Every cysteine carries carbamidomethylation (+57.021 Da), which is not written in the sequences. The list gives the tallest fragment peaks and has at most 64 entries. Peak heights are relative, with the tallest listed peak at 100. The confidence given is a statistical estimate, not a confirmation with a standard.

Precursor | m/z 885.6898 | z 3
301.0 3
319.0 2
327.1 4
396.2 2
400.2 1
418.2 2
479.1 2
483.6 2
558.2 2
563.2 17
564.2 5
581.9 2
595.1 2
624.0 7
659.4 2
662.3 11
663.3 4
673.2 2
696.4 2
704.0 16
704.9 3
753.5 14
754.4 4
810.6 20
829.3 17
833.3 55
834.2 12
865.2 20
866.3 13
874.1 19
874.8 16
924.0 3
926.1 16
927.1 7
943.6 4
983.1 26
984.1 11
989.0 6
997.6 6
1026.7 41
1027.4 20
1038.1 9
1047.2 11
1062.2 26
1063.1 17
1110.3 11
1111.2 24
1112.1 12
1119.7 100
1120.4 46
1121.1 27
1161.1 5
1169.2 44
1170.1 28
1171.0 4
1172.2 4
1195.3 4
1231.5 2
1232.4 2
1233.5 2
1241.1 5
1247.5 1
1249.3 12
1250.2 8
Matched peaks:
  563.2 y5+
  662.3 y6+ +V
  624.0 y11++
  704.0 y12++ +C
  753.5 y13++ +V
  810.6 y14++ +N
  926.1 y16++ +CA
  983.1 y17++ +N
  1026.7 y18++ +S
  1062.2 y19++ +A
  1119.7 y20++ +S(fo)
  1169.2 y21++ +V
  833.3 y22+++ +C
  319.0 b3+ +GTC
  924.0 b17++
  997.6 b18++ +F
  1047.2 b19++ +V
  1161.1 b22++ +GGN
  1241.1 b23++ +C
  301.0 b3-H2O+
  673.2 b7-H2O+
  696.4 b13-H2O++
  1038.1 b19-H2O++
  1249.3 y22++ or b12+
  564.2 y5+ M+1
  663.3 y6+ M+1
Top candidate: GTCVS(fo)ASNCANVCHNEGFVGGNCR (75%) or GTCVSAS(fo)NCANVCHNEGFVGGNCR (10%)
Protein: Defensin-like protein 2 (PDF2.2, Q39182)
Protein's organism: Arabidopsis thaliana
Precursor neutral mass: 2654.048 Da

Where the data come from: This one is from Arabidopsis thaliana. The proteins had been digested by trypsin. The data come from LTQ Orbitrap Velos. Expect fragment mass errors of up to 0.5 m/z.